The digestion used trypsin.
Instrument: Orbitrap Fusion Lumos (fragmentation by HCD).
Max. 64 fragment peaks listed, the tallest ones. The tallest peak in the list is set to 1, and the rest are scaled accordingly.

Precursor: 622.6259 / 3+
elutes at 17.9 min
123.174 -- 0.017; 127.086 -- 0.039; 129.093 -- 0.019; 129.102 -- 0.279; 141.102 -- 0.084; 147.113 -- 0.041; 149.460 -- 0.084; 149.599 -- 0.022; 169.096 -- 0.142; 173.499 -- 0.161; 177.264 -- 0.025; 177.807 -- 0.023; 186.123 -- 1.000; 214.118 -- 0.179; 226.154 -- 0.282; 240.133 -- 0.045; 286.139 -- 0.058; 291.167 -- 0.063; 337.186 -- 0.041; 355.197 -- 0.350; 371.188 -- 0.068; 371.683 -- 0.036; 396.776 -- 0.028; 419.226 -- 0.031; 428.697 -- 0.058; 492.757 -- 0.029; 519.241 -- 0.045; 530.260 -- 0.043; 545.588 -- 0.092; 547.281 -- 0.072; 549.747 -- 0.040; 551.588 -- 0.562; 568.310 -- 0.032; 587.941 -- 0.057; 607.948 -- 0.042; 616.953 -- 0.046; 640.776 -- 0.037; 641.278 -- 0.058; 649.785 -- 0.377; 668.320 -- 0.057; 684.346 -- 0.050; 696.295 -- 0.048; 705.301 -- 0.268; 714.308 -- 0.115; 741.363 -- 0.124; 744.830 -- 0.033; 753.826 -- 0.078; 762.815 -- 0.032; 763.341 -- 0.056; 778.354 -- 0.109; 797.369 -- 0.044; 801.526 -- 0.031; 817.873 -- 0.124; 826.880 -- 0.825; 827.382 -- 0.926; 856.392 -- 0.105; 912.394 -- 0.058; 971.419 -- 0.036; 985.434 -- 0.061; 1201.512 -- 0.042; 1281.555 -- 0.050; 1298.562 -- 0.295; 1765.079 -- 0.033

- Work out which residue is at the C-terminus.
  The residue is lysine (K).

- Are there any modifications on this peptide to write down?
  The answer is yes: deamidation on N10.

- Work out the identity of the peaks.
  186.123 [a2], 827.382 [y15^2 13C], 826.880 [y15^2], 551.588 [y15^3], 649.785 [y12^2], 355.197 [internal PKE], 1298.562 [y12], 226.154 [internal PK], 129.102 [y1-H2O], 705.301 [y13-H2O^2], 214.118 [b2], 817.873 [y15-H2O^2], 741.363 [y7], 714.308 [y13^2], 778.354 [y14^2], 856.392 [y8], 547.281 [y5], 371.188 [y7^2], 291.167 [y3], 985.434 [y9], 428.697 [y8^2], 641.278 [y12-NH3^2], 684.346 [y6], 616.953 [p-NH3^3], 519.241 [y14^3], 530.260 [y5-NH3], 1201.512 [y11], 147.113 [y1], 337.186 [internal PKE-H2O], 640.776 [y12-H2O^2], 568.310 [b5], 419.226 [y4]

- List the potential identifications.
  {"NVPKEPSEEN[Deamidated]GHQQGSK": "99%"}